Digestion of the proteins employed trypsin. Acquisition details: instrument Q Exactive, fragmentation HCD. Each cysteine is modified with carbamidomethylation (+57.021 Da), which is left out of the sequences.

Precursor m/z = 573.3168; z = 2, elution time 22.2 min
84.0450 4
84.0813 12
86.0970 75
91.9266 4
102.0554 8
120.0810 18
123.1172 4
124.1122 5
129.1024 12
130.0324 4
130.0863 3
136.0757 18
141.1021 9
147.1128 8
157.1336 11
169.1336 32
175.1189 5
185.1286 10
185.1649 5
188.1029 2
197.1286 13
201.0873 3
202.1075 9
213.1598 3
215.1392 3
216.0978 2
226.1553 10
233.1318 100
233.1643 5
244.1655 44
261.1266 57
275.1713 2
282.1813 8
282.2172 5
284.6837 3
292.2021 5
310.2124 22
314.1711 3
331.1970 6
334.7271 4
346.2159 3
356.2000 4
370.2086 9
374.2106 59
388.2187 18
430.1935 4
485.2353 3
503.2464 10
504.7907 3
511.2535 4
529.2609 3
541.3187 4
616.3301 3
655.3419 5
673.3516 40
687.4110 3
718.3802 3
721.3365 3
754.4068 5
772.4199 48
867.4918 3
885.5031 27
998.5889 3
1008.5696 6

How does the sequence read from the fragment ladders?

The precursor is at m/z 573.3168, its charge is 2+, and its neutral mass is 1144.619 Da.

y series | from C-terminus | start H2O + H+ (19.018):
y1 147.1128: +128.0950 = K
y2 244.1655: +97.0527 = P
y3 331.1970: +87.0315 = S
y4 388.2187: +57.0217 = G
y5 503.2464: +115.0277 = a gap consistent with D
y6 616.3301: +113.0837 = L/I
y7 673.3516: +57.0215 = G
y8 772.4199: +99.0683 = V
y9 885.5031: +113.0832 = L/I
y10 998.5889: +113.0858 = L/I
Last y ion to MH+: 147.04 = M(+15.99)

b ladder (N-terminus first), start = proton (1.007):
b2 261.1266: +260.1193 = possibly L/I + M(+15.99), or P + Y
b3 374.2106: +113.0840 = L/I

So far the sequence reads M(ox)LLVGL(115.0277 Da)GSPK, with masses in place of the unread parts. Each L may be isoleucine.

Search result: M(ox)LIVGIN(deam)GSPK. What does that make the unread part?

115.0277 = N(deam) (calculated 115.027)
Calculated mass 1144.616 Da; observed 1144.619 Da.

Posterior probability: 99%
Fragment annotation: imm. K-17 (84.08) | imm. L/I (86.10) | y1-18 (129.10) | y1-17 (130.09) | y1 (147.11) | internal IV-28 (185.16) | b2-64 (197.13) | internal IV (213.16) | y2-18 (226.16) | a2 (233.13) | y2 (244.17) | b2 (261.13) | b3-64 (310.21) | y3-17 (314.17) | y3 (331.20) | a3 (346.22) | b3-18 (356.20) | y4-18 (370.21) | b3 (374.21) | y4 (388.22) | y5-18 (485.24) | y5 (503.25) | prec-64^2 (541.32) | y6 (616.33) | y7-18 (655.34) | y7 (673.35) | y8-18 (754.41) | y8 (772.42) | y9-18 (867.49) | y9 (885.50) | y10 (998.59)